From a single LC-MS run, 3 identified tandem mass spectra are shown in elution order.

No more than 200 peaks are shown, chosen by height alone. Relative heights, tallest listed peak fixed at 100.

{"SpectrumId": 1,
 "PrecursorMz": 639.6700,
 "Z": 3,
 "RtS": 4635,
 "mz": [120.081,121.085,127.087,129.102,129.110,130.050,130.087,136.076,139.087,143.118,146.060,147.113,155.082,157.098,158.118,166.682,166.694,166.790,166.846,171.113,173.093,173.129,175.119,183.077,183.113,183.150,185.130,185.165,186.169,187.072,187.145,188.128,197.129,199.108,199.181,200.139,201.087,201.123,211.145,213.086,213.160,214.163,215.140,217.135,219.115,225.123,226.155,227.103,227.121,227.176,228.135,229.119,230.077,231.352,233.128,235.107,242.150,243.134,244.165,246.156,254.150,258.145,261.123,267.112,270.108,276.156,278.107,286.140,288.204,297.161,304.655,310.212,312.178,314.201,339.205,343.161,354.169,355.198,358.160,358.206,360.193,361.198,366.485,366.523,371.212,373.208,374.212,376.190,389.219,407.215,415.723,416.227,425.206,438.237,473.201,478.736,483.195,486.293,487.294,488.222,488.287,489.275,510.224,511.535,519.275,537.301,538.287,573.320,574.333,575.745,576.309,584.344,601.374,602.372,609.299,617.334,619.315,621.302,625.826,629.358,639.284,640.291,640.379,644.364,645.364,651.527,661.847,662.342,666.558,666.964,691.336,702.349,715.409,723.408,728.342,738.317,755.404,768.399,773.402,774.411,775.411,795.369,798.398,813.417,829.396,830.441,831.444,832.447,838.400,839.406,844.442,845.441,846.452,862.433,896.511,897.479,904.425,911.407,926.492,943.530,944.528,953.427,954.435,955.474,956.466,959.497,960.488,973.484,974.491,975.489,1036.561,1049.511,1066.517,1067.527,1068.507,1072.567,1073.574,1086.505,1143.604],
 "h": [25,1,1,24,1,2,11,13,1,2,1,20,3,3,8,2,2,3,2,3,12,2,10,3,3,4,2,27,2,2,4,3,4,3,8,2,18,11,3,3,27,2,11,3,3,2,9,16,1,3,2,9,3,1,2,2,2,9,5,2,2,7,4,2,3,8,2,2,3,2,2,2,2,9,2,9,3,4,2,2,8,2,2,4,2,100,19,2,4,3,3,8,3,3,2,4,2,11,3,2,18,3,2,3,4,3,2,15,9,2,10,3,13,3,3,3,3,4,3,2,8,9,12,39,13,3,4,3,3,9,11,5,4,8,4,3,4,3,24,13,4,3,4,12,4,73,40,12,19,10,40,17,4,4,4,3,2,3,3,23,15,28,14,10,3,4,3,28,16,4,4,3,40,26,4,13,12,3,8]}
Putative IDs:
1. KPYVLNDLEAEASLPEK at M+1 - good, 90%
Annotation:
| m/z | ion |
|---|---|
| 129.102 | y1-H2O |
| 130.087 | y1-NH3 |
| 136.076 | immonium Y |
| 147.113 | y1 |
| 173.093 | internal EA-CO |
| 173.129 | internal SL-CO |
| 183.077 | internal EA-H2O |
| 183.113 | internal SL-H2O |
| 183.150 | internal LP-CO |
| 185.165 | internal VL-CO |
| 186.169 | internal VL-CO M+1 |
| 199.108 | internal PE-CO |
| 200.139 | internal LN-CO |
| 201.087 | internal EA |
| 201.123 | internal SL |
| 211.145 | internal LP |
| 213.160 | internal VL |
| 214.163 | internal VL M+1 |
| 215.140 | internal LE-CO |
| 225.123 | internal LE-H2O |
| 226.155 | b2 |
| 227.103 | internal PE |
| 228.135 | internal LN |
| 229.119 | internal DL |
| 230.077 | internal ND |
| 233.128 | internal PY-CO |
| 243.134 | internal LE |
| 258.145 | y2-H2O |
| 261.123 | internal PY |
| 276.156 | y2 |
| 343.161 | internal LND |
| 355.198 | y3-H2O |
| 358.160 | internal DLE |
| 360.193 | internal PYV |
| 361.198 | internal PYV M+1 |
| 371.212 | b3-H2O |
| 373.208 | y3 |
| 374.212 | y3 M+1 |
| 389.219 | b3 |
| 407.215 | b7-NH3 2+ |
| 415.723 | b7 2+ |
| 416.227 | b7 2+ M+1 |
| 478.736 | y9-NH3 2+ |
| 486.293 | y4 |
| 487.294 | y4 M+1 |
| 488.287 | b4 |
| 573.320 | y5 |
| 584.344 | b5-NH3 |
| 601.374 | b5 |
| 644.364 | y6 |
| 645.364 | y6 M+1 |
| 702.349 | internal PYVLND |
| 715.409 | b6 |
| 773.402 | y7 |
| 774.411 | y7 M+1 |
| 775.411 | y7 M+2 |
| 813.417 | b7-NH3 |
| 830.441 | b7 |
| 831.444 | b7 M+1 |
| 832.447 | b7 M+2 |
| 844.442 | y8 |
| 845.441 | y8 M+1 |
| 846.452 | y8 M+2 |
| 926.492 | b8-NH3 |
| 943.530 | b8 |
| 944.528 | b8 M+1 |
| 955.474 | y9-H2O |
| 973.484 | y9 |
| 974.491 | y9 M+1 |
| 975.489 | y9 M+2 |
| 1072.567 | b9 |
| 1073.574 | b9 M+1 |
| 1143.604 | b10 |

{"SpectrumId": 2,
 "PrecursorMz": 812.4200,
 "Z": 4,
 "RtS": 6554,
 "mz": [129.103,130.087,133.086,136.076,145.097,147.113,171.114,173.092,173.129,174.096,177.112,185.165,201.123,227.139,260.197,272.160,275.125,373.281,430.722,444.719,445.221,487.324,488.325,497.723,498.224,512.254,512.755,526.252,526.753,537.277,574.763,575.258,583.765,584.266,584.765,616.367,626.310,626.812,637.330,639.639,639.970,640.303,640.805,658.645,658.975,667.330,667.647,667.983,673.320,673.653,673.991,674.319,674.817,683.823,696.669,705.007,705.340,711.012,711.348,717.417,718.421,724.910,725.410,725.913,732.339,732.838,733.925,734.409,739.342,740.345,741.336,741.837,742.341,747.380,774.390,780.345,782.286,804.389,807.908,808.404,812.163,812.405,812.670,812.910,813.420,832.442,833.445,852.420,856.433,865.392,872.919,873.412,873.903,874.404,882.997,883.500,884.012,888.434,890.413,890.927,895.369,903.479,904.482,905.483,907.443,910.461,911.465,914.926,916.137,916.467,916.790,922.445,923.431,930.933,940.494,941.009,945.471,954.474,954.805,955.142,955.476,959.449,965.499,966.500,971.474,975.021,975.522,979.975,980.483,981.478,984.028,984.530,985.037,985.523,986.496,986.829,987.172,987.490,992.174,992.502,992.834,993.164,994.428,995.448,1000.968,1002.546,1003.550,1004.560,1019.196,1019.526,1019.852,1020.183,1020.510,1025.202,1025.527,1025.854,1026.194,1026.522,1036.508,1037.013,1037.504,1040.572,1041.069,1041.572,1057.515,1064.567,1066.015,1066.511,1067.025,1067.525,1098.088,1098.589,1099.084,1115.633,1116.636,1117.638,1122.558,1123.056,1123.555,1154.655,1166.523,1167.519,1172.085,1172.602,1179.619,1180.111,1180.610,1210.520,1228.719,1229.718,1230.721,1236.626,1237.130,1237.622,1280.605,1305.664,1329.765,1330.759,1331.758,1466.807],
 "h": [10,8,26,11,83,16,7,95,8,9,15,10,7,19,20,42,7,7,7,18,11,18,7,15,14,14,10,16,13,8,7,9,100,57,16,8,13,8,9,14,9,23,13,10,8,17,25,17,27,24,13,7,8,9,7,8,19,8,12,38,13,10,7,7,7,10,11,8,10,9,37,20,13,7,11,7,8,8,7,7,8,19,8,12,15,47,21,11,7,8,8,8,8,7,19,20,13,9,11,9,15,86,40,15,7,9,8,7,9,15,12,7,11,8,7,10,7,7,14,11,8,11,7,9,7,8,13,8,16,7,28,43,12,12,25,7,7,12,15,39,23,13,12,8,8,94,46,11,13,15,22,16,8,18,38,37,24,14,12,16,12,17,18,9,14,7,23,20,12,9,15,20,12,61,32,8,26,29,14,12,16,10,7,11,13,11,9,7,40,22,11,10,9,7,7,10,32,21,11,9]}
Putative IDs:
1. TAVIDHHNYDISDLGQHTLIVADTENLLK at M+1 - good, 90%
Annotation:
| m/z | ion |
|---|---|
| 129.103 | y1-H2O |
| 130.087 | y1-NH3 |
| 136.076 | immonium Y |
| 145.097 | a2 |
| 147.113 | y1 |
| 171.114 | internal AV |
| 173.092 | b2 |
| 173.129 | internal IS-CO |
| 174.096 | b2 M+1 |
| 201.123 | internal IS |
| 260.197 | y2 |
| 272.160 | b3 |
| 275.125 | internal HH |
| 373.281 | y3 |
| 444.719 | b8 2+ |
| 445.221 | b8 2+ M+1 |
| 487.324 | y4 |
| 488.325 | y4 M+1 |
| 526.252 | b9 2+ |
| 526.753 | b9 2+ M+1 |
| 574.763 | b10-H2O 2+ |
| 575.258 | b10-NH3 2+ |
| 583.765 | b10 2+ |
| 584.266 | b10 2+ M+1 |
| 584.765 | b10 2+ M+2 |
| 616.367 | y5 |
| 637.330 | b6 |
| 639.639 | b17 3+ |
| 639.970 | b17 3+ M+1 |
| 640.303 | b11 2+ |
| 640.805 | b11 2+ M+1 |
| 673.320 | b18 3+ |
| 673.653 | b18 3+ M+1 |
| 673.991 | b18 3+ M+2 |
| 674.817 | b12-H2O 2+ |
| 683.823 | b12 2+ |
| 711.012 | b19 3+ |
| 711.348 | b19 3+ M+1 |
| 717.417 | y6 |
| 718.421 | y6 M+1 |
| 724.910 | y13-H2O 2+ |
| 725.410 | y13-H2O 2+ M+1 |
| 725.913 | y13-H2O 2+ M+2 |
| 732.339 | b13-H2O 2+ |
| 732.838 | b13-H2O 2+ M+1 |
| 741.336 | b13 2+ |
| 741.837 | b13 2+ M+1 |
| 742.341 | b13 2+ M+2 |
| 774.390 | b7 |
| 807.908 | p-NH3 4+ |
| 812.163 | p 4+ |
| 832.442 | y7 |
| 833.445 | y7 M+1 |
| 882.997 | y16 2+ |
| 883.500 | y16 2+ M+1 |
| 888.434 | b8 |
| 890.413 | b16 2+ |
| 903.479 | y8 |
| 904.482 | y8 M+1 |
| 905.483 | y8 M+2 |
| 916.137 | y24 3+ |
| 916.467 | y24 3+ M+1 |
| 954.474 | y25 3+ |
| 954.805 | y25 3+ M+1 |
| 955.142 | y25 3+ M+2 |
| 955.476 | y25 3+ M+3 |
| 975.021 | y18-H2O 2+ |
| 975.522 | y18-NH3 2+ |
| 984.028 | y18 2+ |
| 984.530 | y9-H2O |
| 992.174 | y26 3+ |
| 992.502 | y26 3+ M+1 |
| 992.834 | y26 3+ M+2 |
| 993.164 | y26 3+ M+3 |
| 1000.968 | b18-NH3 2+ |
| 1002.546 | y9 |
| 1003.550 | y9 M+1 |
| 1004.560 | y9 M+2 |
| 1025.202 | y27 3+ |
| 1040.572 | y19 2+ |
| 1041.069 | y19 2+ M+1 |
| 1041.572 | y19 2+ M+2 |
| 1066.015 | b19 2+ |
| 1066.511 | b19 2+ M+1 |
| 1098.088 | y20 2+ |
| 1098.589 | y20 2+ M+1 |
| 1099.084 | y20 2+ M+2 |
| 1115.633 | y10 |
| 1116.636 | y10 M+1 |
| 1117.638 | y10 M+2 |
| 1122.558 | b20 2+ |
| 1123.056 | b20 2+ M+1 |
| 1123.555 | b20 2+ M+2 |
| 1166.523 | b10 |
| 1167.519 | b10 M+1 |
| 1172.085 | b21 2+ |
| 1179.619 | y21 2+ |
| 1180.111 | y21 2+ M+1 |
| 1180.610 | y21 2+ M+2 |
| 1228.719 | y11 |
| 1229.718 | y11 M+1 |
| 1230.721 | y11 M+2 |
| 1236.626 | y22 2+ |
| 1237.130 | y22 2+ M+1 |
| 1237.622 | y22 2+ M+2 |
| 1329.765 | y12 |
| 1330.759 | y12 M+1 |
| 1331.758 | y12 M+2 |

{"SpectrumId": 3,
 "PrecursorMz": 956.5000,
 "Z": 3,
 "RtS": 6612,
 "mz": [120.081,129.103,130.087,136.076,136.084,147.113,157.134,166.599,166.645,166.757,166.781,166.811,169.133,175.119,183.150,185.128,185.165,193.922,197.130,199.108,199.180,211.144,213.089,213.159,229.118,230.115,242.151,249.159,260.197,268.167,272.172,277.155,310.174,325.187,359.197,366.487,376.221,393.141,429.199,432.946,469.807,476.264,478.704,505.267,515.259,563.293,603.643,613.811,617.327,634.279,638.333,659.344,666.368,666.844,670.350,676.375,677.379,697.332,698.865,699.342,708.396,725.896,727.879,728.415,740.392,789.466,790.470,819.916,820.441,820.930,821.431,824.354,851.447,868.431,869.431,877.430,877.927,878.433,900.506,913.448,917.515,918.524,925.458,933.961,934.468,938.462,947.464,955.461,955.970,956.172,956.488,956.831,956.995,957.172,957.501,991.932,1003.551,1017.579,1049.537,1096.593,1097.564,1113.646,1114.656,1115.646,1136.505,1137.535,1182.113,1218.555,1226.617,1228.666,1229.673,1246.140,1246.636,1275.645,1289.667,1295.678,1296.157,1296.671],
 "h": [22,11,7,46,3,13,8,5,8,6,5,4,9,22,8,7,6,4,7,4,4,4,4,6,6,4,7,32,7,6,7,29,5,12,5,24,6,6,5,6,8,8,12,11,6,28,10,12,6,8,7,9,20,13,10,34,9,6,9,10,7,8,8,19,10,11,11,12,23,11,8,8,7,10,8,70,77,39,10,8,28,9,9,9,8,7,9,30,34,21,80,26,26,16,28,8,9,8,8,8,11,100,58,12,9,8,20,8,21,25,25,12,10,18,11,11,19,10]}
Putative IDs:
1. LYVELHRGEELGGGQDPVQLLSGFPR at M+1 - good, 90%
Annotation:
| m/z | ion |
|---|---|
| 120.081 | immonium F |
| 136.076 | immonium Y |
| 169.133 | internal PV-CO |
| 175.119 | y1 |
| 197.130 | internal PV |
| 213.089 | internal DP |
| 229.118 | internal VE |
| 242.151 | internal QL |
| 249.159 | a2 |
| 272.172 | y2 |
| 277.155 | b2 |
| 325.187 | internal PVQ |
| 376.221 | b3 |
| 429.199 | internal GEEL |
| 476.264 | y4 |
| 505.267 | b4 |
| 563.293 | y5 |
| 613.811 | b10 2+ |
| 659.344 | y6-NH3 |
| 670.350 | b11 2+ |
| 676.375 | y6 |
| 677.379 | y6 M+1 |
| 698.865 | b12 2+ |
| 789.466 | y7 |
| 790.470 | y7 M+1 |
| 819.916 | b15 2+ |
| 820.930 | y16 2+ |
| 821.431 | y16 2+ M+1 |
| 868.431 | b16-H2O 2+ |
| 877.430 | b16 2+ |
| 877.927 | b16 2+ M+1 |
| 878.433 | b16 2+ M+2 |
| 900.506 | y8-NH3 |
| 917.515 | y8 |
| 918.524 | y8 M+1 |
| 956.172 | p 3+ |
| 1097.564 | b9 |
| 1113.646 | y10 |
| 1114.656 | y10 M+1 |
| 1226.617 | b10 |
| 1228.666 | y11 |
| 1229.673 | y11 M+1 |
| 1246.140 | y23 2+ |
| 1246.636 | y23 2+ M+1 |
| 1289.667 | b24-NH3 2+ |
| 1295.678 | y24 2+ |

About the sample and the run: Derived from Homo sapiens. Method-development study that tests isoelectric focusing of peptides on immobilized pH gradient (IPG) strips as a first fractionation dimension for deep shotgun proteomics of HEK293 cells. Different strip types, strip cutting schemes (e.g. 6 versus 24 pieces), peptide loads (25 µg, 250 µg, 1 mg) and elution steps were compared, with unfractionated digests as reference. The sample: run type: fraction series; strain: HEK293; material: cells; dose: 25 µg peptide; fraction: 02. Digestion protease: trypsin. Peptides were fragmented with HCD.